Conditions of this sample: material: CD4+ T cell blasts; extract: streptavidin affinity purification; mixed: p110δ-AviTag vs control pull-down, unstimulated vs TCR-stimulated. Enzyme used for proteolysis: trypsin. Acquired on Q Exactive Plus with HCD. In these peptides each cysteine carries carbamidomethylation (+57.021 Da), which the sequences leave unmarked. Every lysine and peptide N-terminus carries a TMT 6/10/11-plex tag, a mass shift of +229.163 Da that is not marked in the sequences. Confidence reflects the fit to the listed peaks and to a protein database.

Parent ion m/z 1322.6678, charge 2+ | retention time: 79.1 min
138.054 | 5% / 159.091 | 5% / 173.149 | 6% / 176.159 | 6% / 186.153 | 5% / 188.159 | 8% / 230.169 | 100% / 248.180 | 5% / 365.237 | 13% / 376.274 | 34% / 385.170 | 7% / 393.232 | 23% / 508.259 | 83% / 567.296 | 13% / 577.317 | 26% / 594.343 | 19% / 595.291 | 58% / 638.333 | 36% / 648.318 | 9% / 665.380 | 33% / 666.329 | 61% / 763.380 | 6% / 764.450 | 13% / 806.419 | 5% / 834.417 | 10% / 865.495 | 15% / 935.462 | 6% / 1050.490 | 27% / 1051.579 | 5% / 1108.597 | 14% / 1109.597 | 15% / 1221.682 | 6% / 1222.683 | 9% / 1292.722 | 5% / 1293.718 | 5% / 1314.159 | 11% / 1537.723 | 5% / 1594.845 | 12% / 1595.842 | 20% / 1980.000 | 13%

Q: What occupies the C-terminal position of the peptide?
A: K (lysine).

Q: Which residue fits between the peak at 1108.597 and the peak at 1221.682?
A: The observed gap, 113.085, agrees with the residue mass of leucine or isoleucine (L/I), 113.084.

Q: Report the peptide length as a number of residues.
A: The peptide has 21 residues.

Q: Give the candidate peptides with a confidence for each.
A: YDSAPATDGSGTALGWTVAW(+31.99)K (fairly high, 90%)

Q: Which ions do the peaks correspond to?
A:
230.169 → tag ion
508.259 → b2
666.329 → b4
595.291 → b3
638.333 → a4
376.274 → y1
665.380 → y3
1050.490 → b8
577.317 → y2-NH3
393.232 → b1
1595.842 → y13 13C
594.343 → y2
1109.597 → y7 13C
865.495 → y5
1108.597 → y7
764.450 → y4
365.237 → a1
567.296 → a3
1594.845 → y13
1314.159 → p-NH3²⁺
834.417 → b6
648.318 → b4-H2O
385.170 → PATD internal
935.462 → b7
763.380 → b5
1221.682 → y8
159.091 → imm(W)
1293.718 → y9 13C
806.419 → a6
1292.722 → y9
1051.579 → y6

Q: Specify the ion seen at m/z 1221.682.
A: m/z 1221.682 corresponds to y8, i.e. the last 8 residues (LGWTVAWK), charge 1+.

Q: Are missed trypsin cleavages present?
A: There are none.